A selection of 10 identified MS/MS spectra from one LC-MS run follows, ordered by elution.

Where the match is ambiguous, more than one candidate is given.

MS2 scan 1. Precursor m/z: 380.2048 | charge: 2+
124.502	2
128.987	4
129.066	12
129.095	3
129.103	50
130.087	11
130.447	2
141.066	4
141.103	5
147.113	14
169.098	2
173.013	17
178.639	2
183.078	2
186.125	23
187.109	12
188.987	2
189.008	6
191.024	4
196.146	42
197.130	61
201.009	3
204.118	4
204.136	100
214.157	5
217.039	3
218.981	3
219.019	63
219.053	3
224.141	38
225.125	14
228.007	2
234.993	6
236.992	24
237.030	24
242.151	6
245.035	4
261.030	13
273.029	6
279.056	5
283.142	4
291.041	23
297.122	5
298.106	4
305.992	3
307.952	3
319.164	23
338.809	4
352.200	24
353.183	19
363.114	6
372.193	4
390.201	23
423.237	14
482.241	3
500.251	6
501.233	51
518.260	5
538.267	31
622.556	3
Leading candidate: QLQADGK
How sure: 99%
Fragment annotation:
129.103	y1-H2O
130.087	y1-NH3
147.113	y1
186.125	y2-H2O
187.109	y2-NH3
204.136	y2
214.157	a2
224.141	b2-H2O
225.125	b2-NH3
242.151	b2
319.164	y3
352.200	b3-H2O
353.183	b3-NH3
372.193	y4-H2O
390.201	y4
423.237	b4-H2O
500.251	y5-H2O
501.233	y5-NH3
518.260	y5
538.267	b5-H2O

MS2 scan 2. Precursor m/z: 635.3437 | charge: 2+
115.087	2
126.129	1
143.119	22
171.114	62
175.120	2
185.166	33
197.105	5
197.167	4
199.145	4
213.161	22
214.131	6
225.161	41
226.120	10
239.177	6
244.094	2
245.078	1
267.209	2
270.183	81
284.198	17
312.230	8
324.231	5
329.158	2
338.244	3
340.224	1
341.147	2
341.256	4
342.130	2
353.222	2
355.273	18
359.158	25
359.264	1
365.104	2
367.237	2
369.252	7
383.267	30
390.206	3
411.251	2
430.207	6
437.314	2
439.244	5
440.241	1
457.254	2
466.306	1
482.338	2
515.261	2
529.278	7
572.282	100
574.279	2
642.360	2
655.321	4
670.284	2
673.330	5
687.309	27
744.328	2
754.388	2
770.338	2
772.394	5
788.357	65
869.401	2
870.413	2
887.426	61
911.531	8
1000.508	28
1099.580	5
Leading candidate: VAVIVTDGRPQD
How sure: 99%
Fragment annotation:
143.119	a2
171.114	b2
185.166	internal VI-CO
213.161	internal VI
214.131	internal GR
226.120	internal PQ
244.094	y2-H2O
245.078	y2-NH3
270.183	b3
284.198	internal AVI
312.230	internal VIV
329.158	internal DGR
341.147	y3-H2O
342.130	y3-NH3
355.273	a4
359.158	y3
383.267	b4
430.207	internal TDGR
439.244	internal GRPQ
482.338	b5
515.261	y4
572.282	y5
670.284	y6-NH3
687.309	y6
788.357	y7
887.426	y8
911.531	b9
1000.508	y9
1099.580	y10

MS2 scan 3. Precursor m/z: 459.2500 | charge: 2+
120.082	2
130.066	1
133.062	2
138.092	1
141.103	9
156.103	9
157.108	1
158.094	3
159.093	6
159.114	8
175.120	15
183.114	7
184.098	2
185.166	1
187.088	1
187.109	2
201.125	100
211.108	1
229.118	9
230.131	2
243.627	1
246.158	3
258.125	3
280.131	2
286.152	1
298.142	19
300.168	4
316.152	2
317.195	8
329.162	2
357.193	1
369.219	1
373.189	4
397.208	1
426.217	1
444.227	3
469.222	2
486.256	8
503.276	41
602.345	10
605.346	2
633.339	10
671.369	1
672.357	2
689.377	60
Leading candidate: DISVWAAR
How sure: 99%
Fragment annotation:
157.108	y1-H2O
158.094	y1-NH3
159.093	Imm-W
159.114	internal SV-CO
175.120	y1
187.109	internal SV
201.125	a2
211.108	b2-H2O
229.118	b2
230.131	internal WA-CO
243.627	y4-NH3²⁺
246.158	y2
258.125	internal WA
298.142	b3-H2O
300.168	y3-NH3
316.152	b3
317.195	y3
329.162	internal WAA
357.193	internal VWA
373.189	internal SVW
397.208	b4-H2O
444.227	internal SVWA
503.276	y4
602.345	y5
671.369	y6-H2O
672.357	y6-NH3
689.377	y6

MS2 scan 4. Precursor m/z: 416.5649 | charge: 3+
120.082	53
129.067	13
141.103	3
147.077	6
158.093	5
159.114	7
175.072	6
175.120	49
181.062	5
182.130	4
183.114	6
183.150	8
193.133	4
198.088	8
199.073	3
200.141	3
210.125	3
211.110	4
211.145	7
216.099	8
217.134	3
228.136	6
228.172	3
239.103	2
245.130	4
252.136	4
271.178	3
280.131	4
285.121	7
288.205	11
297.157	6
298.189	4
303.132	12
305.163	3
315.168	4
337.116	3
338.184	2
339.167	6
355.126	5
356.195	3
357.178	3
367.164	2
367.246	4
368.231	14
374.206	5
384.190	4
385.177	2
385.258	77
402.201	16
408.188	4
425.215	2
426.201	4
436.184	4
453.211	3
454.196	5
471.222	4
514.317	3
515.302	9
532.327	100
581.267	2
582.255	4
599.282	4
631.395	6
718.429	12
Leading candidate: SSQVQSVFPLR
How sure: 99%
Fragment annotation:
120.082	Imm-F
147.077	a2
158.093	y1-NH3
175.072	b2
175.120	y1
183.150	internal PL-CO
193.133	y3²⁺
198.088	internal SQ-H2O
200.141	internal QV-CO
211.145	internal PL
216.099	internal SQ
217.134	internal FP-CO
228.136	internal QV
245.130	internal FP
271.178	y2-NH3
285.121	b3-H2O
288.205	y2
297.157	internal SQV-H2O
303.132	b3
315.168	internal SQV
356.195	internal QVQ
367.246	y3-H2O
368.231	y3-NH3
374.206	a4
384.190	b4-H2O
385.177	b4-NH3
385.258	y3
402.201	b4
514.317	y4-H2O
515.302	y4-NH3
532.327	y4
599.282	b6-H2O
631.395	y5
718.429	y6

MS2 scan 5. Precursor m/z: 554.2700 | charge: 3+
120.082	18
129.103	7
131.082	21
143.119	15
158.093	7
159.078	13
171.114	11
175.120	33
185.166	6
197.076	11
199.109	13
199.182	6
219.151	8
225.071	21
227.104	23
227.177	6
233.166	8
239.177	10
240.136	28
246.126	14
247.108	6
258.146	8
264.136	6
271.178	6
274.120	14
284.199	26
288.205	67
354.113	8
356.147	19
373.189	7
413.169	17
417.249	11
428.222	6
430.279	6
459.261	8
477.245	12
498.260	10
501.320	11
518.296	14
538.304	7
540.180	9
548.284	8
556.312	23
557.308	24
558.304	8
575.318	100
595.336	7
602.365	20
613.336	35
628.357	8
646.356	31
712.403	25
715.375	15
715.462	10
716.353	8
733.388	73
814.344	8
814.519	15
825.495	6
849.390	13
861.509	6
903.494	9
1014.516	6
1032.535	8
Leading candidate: (ac)-SIC(cam)PEEGISAGTELR
How sure: 99%
Fragment annotation:
131.082	internal SA-CO
143.119	internal GI-CO
158.093	y1-NH3
159.078	internal SA
171.114	internal GI
175.120	y1
199.109	internal PE-CO
227.104	internal PE
240.136	internal GIS-H2O
258.146	internal GIS
271.178	y2-NH3
288.205	y2
356.147	internal PEE
413.169	internal PEEG
417.249	y3
518.296	y4
557.308	y5-H2O
575.318	y5
646.356	y6
715.375	y7-H2O
733.388	y7
903.494	y9
1032.535	y10

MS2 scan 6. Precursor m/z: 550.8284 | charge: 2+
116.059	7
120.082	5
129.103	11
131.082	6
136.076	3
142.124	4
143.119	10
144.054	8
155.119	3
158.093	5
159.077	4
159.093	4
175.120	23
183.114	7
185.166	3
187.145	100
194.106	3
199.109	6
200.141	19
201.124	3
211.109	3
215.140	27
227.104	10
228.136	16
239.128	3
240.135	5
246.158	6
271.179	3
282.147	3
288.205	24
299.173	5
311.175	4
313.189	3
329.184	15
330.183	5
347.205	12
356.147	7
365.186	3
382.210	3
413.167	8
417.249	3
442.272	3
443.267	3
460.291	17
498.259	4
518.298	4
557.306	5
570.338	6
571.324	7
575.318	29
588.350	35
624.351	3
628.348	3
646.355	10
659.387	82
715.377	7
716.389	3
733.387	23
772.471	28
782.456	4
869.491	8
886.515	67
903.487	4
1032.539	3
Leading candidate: TLNLAQLTAR
How sure: 99%
Fragment annotation:
158.093	y1-NH3
175.120	y1
187.145	a2
200.141	internal LN-CO
215.140	b2
228.136	internal LN
246.158	y2
299.173	internal NLA
311.175	b3-H2O
313.189	internal LAQ
329.184	b3
330.183	y3-NH3
347.205	y3
442.272	b4
443.267	y4-NH3
460.291	y4
570.338	y5-H2O
571.324	y5-NH3
588.350	y5
659.387	y6
772.471	y7
869.491	y8-NH3
886.515	y8

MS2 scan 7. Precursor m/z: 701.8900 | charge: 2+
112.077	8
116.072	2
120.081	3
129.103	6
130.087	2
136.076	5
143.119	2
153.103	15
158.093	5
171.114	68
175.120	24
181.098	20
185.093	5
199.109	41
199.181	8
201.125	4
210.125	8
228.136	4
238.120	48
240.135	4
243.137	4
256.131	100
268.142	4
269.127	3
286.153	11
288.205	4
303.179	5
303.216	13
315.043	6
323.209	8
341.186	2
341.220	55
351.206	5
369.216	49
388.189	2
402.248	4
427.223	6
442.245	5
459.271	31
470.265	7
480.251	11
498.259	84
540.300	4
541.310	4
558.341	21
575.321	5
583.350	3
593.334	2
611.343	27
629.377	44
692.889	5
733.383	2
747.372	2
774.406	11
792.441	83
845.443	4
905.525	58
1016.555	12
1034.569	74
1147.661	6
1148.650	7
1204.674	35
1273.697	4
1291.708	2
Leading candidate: (ac)-RGIEIYAVGVQR
How sure: 90%
Fragment annotation:
136.076	Imm-Y
143.119	internal GI-CO
158.093	y1-NH3
171.114	internal GI
175.120	y1
228.136	internal VQ
243.137	internal IE
286.153	y2-NH3
303.179	y2
402.248	y3
442.245	y4-NH3
459.271	y4
541.310	y5-NH3
558.341	y5
629.377	y6
692.889	precursor-H2O²⁺
792.441	y7
905.525	y8
1016.555	y9-H2O
1034.569	y9
1147.661	y10
1204.674	y11

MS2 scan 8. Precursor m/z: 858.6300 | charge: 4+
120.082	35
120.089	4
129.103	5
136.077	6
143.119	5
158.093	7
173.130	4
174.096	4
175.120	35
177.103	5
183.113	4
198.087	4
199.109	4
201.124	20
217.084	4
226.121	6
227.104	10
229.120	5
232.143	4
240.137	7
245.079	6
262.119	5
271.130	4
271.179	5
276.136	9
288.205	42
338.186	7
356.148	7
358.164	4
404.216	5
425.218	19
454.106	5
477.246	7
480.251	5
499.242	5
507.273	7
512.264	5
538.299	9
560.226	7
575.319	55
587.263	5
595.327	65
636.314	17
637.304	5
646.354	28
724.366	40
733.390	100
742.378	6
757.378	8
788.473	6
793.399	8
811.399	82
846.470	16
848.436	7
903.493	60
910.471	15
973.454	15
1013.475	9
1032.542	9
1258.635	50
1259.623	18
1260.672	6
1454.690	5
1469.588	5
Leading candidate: (carb)-RSC(cam)QVRDLC(cam)NGVDHGC(cam)EFQC(cam)VSEGLSYR
How sure: 90%
Fragment annotation:
120.082	Imm-F
136.077	Imm-Y
158.093	y1-NH3
175.120	y1
338.186	y2
425.218	y3
538.299	y4
595.327	y5
724.366	y6
793.399	y7-H2O
811.399	y7
910.471	y8

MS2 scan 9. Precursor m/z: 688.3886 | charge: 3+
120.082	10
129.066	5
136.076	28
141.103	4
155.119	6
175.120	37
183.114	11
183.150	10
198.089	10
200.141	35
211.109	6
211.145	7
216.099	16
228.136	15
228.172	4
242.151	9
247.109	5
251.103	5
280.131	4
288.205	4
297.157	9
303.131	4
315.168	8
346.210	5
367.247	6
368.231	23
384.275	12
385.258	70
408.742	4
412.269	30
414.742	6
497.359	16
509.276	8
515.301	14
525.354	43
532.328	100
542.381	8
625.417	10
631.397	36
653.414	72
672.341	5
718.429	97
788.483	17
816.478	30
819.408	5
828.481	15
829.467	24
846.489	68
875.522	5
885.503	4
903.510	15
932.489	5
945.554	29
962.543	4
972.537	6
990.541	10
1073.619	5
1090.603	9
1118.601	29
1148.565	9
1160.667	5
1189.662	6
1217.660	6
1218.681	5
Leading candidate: RVGVIQYSSQVQSVFPLR
How sure: 99%
Fragment annotation:
120.082	Imm-F
136.076	Imm-Y
175.120	y1
183.150	internal PL-CO
198.089	internal SQ-H2O
200.141	internal QV-CO
211.145	internal PL
216.099	internal SQ
228.136	internal QV
242.151	internal IQ
251.103	internal YS
288.205	y2
297.157	internal SQV-H2O
303.131	internal SSQ
315.168	internal SQV
367.247	y3-H2O
368.231	y3-NH3
384.275	a4
385.258	y3
408.742	b7²⁺
412.269	b4
414.742	y7-H2O²⁺
497.359	a5
515.301	y4-NH3
525.354	b5
532.328	y4
625.417	a6
631.397	y5
653.414	b6
718.429	y6
788.483	a7
816.478	b7
828.481	y7-H2O
829.467	y7-NH3
846.489	y7
885.503	b8-H2O
903.510	b8
945.554	y8
962.543	a9
972.537	b9-H2O
990.541	b9
1073.619	y9
1090.603	a10
1118.601	b10
1217.660	b11

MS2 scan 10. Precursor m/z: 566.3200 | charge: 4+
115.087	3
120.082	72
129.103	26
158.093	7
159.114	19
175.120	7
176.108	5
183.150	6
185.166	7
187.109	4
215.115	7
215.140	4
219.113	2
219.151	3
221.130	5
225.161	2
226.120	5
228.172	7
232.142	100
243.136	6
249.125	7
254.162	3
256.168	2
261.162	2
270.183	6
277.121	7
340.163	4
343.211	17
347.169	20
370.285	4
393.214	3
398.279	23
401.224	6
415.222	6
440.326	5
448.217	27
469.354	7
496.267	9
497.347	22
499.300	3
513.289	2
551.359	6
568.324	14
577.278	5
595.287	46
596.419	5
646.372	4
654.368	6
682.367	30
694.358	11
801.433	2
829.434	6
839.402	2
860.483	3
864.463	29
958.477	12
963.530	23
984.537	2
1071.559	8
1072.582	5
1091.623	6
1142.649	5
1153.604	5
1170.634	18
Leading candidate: (pyro)-QGARPRALNVPRVGLVFTDGR
How sure: 90%
Fragment annotation:
120.082	Imm-F
158.093	y1-NH3
175.120	y1
215.115	y2-NH3
221.130	internal FT-CO
232.142	y2
249.125	internal FT
254.162	internal RP
270.183	internal VGL
347.169	y3
448.217	y4
577.278	y5-H2O
595.287	y5
694.358	y6
864.463	y8
963.530	y9

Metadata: Derived from Homo sapiens. How were the ions fragmented? By HCD.